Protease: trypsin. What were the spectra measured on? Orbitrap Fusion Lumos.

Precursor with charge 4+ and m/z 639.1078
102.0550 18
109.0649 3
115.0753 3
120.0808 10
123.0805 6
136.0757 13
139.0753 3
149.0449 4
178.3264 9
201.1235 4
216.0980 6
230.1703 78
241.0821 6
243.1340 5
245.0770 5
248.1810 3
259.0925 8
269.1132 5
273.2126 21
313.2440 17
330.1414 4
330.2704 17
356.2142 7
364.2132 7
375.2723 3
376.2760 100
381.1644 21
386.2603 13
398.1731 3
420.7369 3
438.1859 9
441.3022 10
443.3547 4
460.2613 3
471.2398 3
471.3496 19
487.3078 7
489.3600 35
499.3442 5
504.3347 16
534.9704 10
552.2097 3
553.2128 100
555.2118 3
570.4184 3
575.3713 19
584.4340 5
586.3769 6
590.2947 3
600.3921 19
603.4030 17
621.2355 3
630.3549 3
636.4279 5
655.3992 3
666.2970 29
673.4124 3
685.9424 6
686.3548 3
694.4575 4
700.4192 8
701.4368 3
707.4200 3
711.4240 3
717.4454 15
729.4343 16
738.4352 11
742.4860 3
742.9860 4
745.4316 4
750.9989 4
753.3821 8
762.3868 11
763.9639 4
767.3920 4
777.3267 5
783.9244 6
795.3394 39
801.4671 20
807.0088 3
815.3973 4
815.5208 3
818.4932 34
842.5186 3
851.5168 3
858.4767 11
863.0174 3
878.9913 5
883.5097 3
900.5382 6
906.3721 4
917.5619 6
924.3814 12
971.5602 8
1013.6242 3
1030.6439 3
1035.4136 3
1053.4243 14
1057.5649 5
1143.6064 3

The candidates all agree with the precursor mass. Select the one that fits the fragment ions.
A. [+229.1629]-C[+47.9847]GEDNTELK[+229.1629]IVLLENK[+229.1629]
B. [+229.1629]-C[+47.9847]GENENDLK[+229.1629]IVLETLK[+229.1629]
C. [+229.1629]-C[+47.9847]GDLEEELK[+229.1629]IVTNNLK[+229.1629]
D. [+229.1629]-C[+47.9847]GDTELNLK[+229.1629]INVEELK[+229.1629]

C fits best.

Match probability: 0.90
Interpreted peaks: 376.2760 [y_1], 489.3600 [y_2], 603.4030 [y_3], 717.4454 [y_4], 818.4932 [y_5], 917.5619 [y_6], 1030.6439 [y_7], 694.4575 [y_8^2], 750.9989 [y_9^2], 815.5208 [y_10^2], 381.1644 [b_1], 438.1859 [b_2], 553.2128 [b_3], 666.2970 [b_4], 795.3394 [b_5], 924.3814 [b_6], 1053.4243 [b_7], 762.3868 [b_9^2], 471.3496 [y_2-18], 586.3769 [y_3-17], 700.4192 [y_4-17], 801.4671 [y_5-17], 900.5382 [y_6-17], 1013.6242 [y_7-17], 685.9424 [y_8-17^2], 742.4860 [y_9-17^2], 807.0088 [y_10-17^2], 777.3267 [b_5-18], 906.3721 [b_6-18], 1035.4136 [b_7-18], 753.3821 [b_9-18^2], 201.1235 [internal-VT], 216.0980 [internal-TN], 241.0821 [internal-EE-18], 243.1340 [internal-LE], 259.0925 [internal-EE], 330.1414 [internal-TNN], 570.4184 [internal-K[+229.1629]IV], 584.4340 [internal-LK[+229.1629]I], 600.3921 [internal-ELK[+229.1629]], 729.4343 [internal-EELK[+229.1629]], 102.0550 [immonium E], 230.1703 [cleaved tag], 742.9860 [y_9-17^2 iso1]